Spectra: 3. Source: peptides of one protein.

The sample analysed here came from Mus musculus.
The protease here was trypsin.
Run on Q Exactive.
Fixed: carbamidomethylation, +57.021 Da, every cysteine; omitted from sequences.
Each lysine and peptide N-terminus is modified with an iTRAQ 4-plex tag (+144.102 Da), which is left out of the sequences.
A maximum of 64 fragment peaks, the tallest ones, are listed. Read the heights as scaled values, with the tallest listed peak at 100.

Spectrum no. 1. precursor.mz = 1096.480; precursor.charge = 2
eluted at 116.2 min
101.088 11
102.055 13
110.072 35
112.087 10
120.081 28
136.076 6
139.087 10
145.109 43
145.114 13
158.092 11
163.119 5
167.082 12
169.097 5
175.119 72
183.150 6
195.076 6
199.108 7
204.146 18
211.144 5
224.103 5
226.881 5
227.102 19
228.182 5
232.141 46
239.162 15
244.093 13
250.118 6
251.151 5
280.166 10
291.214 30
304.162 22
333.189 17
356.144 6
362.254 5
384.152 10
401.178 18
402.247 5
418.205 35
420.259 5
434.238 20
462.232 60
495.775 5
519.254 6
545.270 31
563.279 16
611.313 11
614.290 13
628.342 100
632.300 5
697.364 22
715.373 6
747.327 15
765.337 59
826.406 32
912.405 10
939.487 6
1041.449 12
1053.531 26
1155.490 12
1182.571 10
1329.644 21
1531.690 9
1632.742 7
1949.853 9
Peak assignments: 628.342 [y5] | 175.119 [y1] | 462.232 [b3] | 765.337 [b6] | 232.141 [b1] | 145.109 [tag ion] | 418.205 [y3] | 826.406 [y7-H3PO4] | 545.270 [b4-H2O] | 120.081 [immonium F] | 1053.531 [y9-H3PO4] | 697.364 [y6-H3PO4] | 304.162 [y2] | 1329.644 [y11-H3PO4] | 434.238 [a3] | 204.146 [a1] | 401.178 [y3-NH3] | 333.189 [b2] | 563.279 [b4] | 747.327 [b6-H2O] | 102.055 [immonium E] | 244.093 [internal-EN] | 1155.490 [b9] | 1041.449 [b8] | 611.313 [y5-NH3] | 158.092 [y1-NH3] | 112.087 [immonium R-NH3] | 912.405 [b7] | 1182.571 [y10-H3PO4] | 1531.690 [y13-H3PO4] | 1632.742 [y14-H3PO4] | 183.150 [internal-PL-CO] | 939.487 [y8-H3PO4] | 211.144 [internal-PL] | 632.300 [b5-H2O]
Candidate: STETSDFENIES(ph)PLNER
P(correct): 99%

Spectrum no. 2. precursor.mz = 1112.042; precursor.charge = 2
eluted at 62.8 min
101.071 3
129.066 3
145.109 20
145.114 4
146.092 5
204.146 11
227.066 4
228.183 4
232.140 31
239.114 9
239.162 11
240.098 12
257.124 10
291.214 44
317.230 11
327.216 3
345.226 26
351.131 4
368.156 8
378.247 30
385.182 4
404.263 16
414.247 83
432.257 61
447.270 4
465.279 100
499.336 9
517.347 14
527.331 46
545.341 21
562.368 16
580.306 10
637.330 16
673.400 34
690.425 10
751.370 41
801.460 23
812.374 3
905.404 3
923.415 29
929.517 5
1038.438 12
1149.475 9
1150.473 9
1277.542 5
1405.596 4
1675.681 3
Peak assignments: 465.279 [y3] | 414.247 [b3-H2O] | 432.257 [b3] | 527.331 [b4-H2O] | 291.214 [y1] | 751.370 [y6] | 673.400 [b5] | 232.140 [b1] | 378.247 [y2] | 923.415 [y8] | 345.226 [b2] | 801.460 [b6] | 545.341 [b4] | 145.109 [tag ion] | 404.263 [a3] | 637.330 [y5] | 517.347 [a4] | 1038.438 [y9] | 204.146 [a1] | 317.230 [a2] | 257.124 [internal-QQ] | 580.306 [y4] | 1150.473 [y10-NH3 iso1] | 1149.475 [y10-NH3] | 1277.542 [y11-NH3] | 929.517 [b7] | 447.270 [y3-H2O] | 1405.596 [y12-NH3] | 385.182 [internal-QQQ] | 327.216 [b2-H2O] | 905.404 [y8-H2O] | 101.071 [immonium Q]
Candidate: SLSLQQQQQDGDNGDSSK
P(correct): 99%

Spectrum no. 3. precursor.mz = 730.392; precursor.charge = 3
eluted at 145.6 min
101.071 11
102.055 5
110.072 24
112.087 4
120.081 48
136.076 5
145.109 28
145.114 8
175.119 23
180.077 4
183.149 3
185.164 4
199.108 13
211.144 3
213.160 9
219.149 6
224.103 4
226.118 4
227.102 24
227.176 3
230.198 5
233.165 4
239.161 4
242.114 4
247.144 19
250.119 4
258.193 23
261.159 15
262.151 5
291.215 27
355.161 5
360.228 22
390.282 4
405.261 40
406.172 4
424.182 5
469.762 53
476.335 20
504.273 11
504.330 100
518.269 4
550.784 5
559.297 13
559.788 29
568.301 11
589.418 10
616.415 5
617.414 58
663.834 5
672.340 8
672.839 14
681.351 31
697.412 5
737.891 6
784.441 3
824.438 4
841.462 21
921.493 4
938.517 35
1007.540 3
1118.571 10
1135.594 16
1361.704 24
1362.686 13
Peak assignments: 504.330 [b3] | 617.414 [b4] | 469.762 [y7++] | 120.081 [immonium F] | 405.261 [b2] | 938.517 [y7] | 681.351 [y11-H3PO4++] | 145.109 [tag ion] | 227.102 [internal-PE] | 1361.704 [y11-H3PO4] | 258.193 [b1] | 175.119 [y1] | 360.228 [internal-FVL] | 841.462 [y6] | 476.335 [a3] | 247.144 [internal-FV] | 1135.594 [y9-H3PO4] | 199.108 [internal-PE-CO] | 568.301 [y9-H3PO4++] | 504.273 [y8-H3PO4++] | 101.071 [immonium Q] | 589.418 [a4] | 213.160 [internal-VL] | 737.891 [y12-H3PO4++] | 219.149 [internal-FV-CO] | 355.161 [internal-PEQ] | 136.076 [immonium Y] | 102.055 [immonium E] | 230.198 [a1] | 697.412 [y4] | 242.114 [internal-PGS] | 824.438 [y6-NH3] | 224.103 [internal-PGS-H2O] | 185.164 [internal-VL-CO] | 921.493 [y7-NH3] | 112.087 [immonium R-NH3] | 784.441 [y5] | 227.176 [internal-LL] | 1007.540 [y8-H3PO4] | 211.144 [internal-LP] | 183.149 [internal-LP-CO]
Candidate: LFVLLPEQS(ph)PGSYSKR
P(correct): 99%

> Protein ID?
Ubiquitin carboxyl-terminal hydrolase 47 (Usp47, Q8BY87).

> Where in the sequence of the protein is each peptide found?
LFVLLPEQSPGSYSKR (824-839), SLSLQQQQQDGDNGDSSK (882-899), STETSDFENIESPLNER (900-916).

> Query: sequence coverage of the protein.
Covered: 51 of 1376 residues = 4%.